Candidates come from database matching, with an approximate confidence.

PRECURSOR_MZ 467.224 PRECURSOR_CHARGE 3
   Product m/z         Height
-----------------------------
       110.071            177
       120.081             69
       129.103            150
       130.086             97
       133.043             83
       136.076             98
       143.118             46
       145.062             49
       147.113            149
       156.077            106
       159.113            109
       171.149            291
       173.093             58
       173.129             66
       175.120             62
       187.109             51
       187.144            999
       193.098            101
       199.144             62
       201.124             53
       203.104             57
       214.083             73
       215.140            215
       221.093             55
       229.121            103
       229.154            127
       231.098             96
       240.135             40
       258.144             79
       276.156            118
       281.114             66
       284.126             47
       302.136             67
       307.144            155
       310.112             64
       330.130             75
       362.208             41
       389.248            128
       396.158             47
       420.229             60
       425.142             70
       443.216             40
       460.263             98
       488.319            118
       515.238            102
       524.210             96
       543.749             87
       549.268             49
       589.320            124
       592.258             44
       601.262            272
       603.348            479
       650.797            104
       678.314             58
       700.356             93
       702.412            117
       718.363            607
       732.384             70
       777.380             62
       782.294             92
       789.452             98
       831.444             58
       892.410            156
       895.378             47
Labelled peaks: y1 (147.113), y2 (307.144), y3 (420.229), y4 (549.268), y5 (678.314), y6 (777.380), y7 (892.410), y8++ (515.238), y9++ (543.749), y10++ (601.262), y11++ (650.797), b2 (199.144), y1-H2O (129.103), y1-NH3 (130.086), y10-H2O++ (592.258), a2 (171.149), internal-DGHD (425.142), immonium H (110.071), immonium C(cam) (133.043)
Sequences that fit:
1) VVDGHDVEELC(+57.02)K | 99%
Mods: carbamidomethylation on C11 | Elemental formula: C58H94N16O22S | Calculated monoisotopic mass: 1398.6449 Da | Explained intensity: 29% | Protein: transketolase (tktb, Q6PHI8) | Protein's organism: Danio rerio | Precursor neutral mass: 1398.650 Da | Termini: one end was not made by the enzyme

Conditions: Sample origin: Danio rerio. Peptides were generated by digestion with trypsin. Acquisition: HCD on Orbitrap Exploris 480.